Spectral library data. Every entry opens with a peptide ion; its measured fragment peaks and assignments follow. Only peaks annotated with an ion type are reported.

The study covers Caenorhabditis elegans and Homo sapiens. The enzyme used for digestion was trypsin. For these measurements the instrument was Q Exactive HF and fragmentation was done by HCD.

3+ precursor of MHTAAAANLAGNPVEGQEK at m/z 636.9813
147.113;76 y1
242.149;13 int. LAG
269.106;27 b2
384.675;15 b8^2
393.704;41 y7^2
461.234;43 y4
512.227;16 b5
572.262;33 y5-H2O
583.266;40 b6
590.279;42 y5
654.303;38 b7
689.347;17 y6
768.350;100 b8
786.399;84 y7
957.470;36 y9
1028.502;16 y10
Confidence: confident, 99%